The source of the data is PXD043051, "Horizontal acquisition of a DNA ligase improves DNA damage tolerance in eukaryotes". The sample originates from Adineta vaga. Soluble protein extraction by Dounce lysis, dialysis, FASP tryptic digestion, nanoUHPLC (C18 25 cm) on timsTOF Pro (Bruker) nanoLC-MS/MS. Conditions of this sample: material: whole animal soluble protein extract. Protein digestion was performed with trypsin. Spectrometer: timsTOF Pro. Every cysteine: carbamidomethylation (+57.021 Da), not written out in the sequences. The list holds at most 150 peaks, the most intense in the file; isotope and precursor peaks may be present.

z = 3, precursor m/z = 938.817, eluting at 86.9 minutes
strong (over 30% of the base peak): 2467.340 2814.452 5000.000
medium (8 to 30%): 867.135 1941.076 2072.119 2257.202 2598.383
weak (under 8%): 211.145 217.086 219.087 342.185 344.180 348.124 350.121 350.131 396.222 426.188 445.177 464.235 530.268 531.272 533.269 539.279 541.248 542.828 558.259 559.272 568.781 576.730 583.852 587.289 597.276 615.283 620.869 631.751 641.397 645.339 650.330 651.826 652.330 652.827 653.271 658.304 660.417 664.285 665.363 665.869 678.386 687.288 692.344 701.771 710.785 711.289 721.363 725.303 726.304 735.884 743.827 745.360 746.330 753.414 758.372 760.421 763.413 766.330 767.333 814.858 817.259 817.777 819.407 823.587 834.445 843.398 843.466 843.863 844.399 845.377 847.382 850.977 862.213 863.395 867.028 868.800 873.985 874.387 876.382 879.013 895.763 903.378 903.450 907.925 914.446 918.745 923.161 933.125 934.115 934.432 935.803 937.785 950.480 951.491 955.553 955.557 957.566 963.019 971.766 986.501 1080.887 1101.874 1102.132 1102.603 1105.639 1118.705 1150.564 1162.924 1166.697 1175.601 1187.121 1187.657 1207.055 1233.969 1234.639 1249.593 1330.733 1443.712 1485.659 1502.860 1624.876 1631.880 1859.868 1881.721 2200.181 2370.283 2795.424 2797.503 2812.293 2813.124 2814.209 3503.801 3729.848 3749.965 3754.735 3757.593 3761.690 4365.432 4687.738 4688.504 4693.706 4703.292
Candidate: SEMPLGQMPVLDVDGVKLP[Oxidation]QSM[Oxidation]AIAR
Confidence: 0.65
Competing matches: SEMPLGQM[Oxidation]PVLDVDGVKLPQSM[Oxidation]AIAR, 0.15; SEMPLGQMP[Oxidation]VLDVDGVKLPQSM[Oxidation]AIAR, 0.10
Positional isomers that this scan does not fully resolve.
Measured neutral mass: 2813.429 Da
Peaks accounted for for the first candidate: 1631.880 (y15), 1941.076 (y18 +PVL), 2072.119 (y19 +M), 2200.181 (y20 +Q), 2257.202 (y21 +G), 2370.283 (y22 +L), 2467.340 (y23 +P), 2598.383 (y24 +M), 217.086 (b2 +SE), 348.124 (b3 +M), 445.177 (b4 +P), 615.283 (b6 +LG), 874.387 (b8 +QM), 597.276 (b6-H2O), 2814.452 (precursor), 211.145 (internal PL)